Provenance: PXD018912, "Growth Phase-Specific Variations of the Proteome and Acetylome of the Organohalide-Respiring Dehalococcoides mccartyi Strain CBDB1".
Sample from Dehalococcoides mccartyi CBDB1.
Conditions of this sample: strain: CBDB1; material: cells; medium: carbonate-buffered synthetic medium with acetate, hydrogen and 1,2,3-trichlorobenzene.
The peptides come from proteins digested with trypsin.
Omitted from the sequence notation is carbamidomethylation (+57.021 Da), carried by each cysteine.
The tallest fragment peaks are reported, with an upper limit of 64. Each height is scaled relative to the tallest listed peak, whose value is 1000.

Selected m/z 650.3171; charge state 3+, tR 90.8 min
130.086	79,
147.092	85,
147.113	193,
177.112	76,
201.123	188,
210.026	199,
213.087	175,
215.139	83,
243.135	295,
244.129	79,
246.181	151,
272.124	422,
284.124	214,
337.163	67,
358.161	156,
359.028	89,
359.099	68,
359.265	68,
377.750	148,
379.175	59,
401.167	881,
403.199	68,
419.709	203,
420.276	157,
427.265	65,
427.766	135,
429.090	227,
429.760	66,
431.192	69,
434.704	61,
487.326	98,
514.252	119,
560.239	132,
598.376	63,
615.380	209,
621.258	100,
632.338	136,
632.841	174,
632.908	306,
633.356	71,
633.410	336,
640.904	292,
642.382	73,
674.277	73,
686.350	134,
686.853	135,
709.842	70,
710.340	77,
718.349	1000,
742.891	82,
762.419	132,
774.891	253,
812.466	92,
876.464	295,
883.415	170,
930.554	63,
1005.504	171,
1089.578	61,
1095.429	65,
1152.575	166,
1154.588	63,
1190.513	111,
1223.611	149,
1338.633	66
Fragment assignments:
- y1+ +K, 147.113
- y2+ +V, 246.181
- y3+ +L, 359.265
- y4+ +Q, 487.326
- y6+ +GA, 615.380
- y7+ +M[Oxidation], 762.419
- y8+ +N, 876.464
- y9+ +E, 1005.504
- y10+ +F, 1152.575
- y11+ +A, 1223.611
- y12+ +D, 1338.633
- y13++ +P, 718.349
- y14++ +L, 774.891
- b2+ +[Carbamyl]-DI, 272.124
- b3+ +E, 401.167
- b4+ +L, 514.252
- y1-NH3+, 130.086
- y8-CH4SO+, 812.466
- y13-CH4SO++, 686.350
- y13-NH3++, 709.842
- y14-CH4SO++, 742.891
- a2+, 244.129
- internal-PD, 213.087
- internal-IE-CO, 215.139
- internal-IE, 243.135
- internal-PDA, 284.124
- internal-PDAF, 431.192
- internal-PDAFE, 560.239
- internal-PDAFEN, 674.277
- y13-CH4SO++ M+1, 686.853
- y13-NH3++ M+1, 710.340
Rank 1: [Carbamyl]-DIELPDAFENM[Oxidation]GAQLVK
Confidence: 85%
Close rivals: none
Modifications: carbamylation on the N-terminus and oxidation on M11
Elemental formula: C84H133N21O30S
Theoretical neutral mass: 1947.9248 Da
Precursor mass error: +2.4 ppm
Explained intensity: 59%
Backbone bonds with an ion: 14 of 16
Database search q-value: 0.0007
Protein match: Chaperonin GroEL (groEL, Q3ZYW8)
Position in protein: 58-74
Measured neutral mass: 1947.929 Da
Order not fixed by the main ion series: D1-I2, G12-A13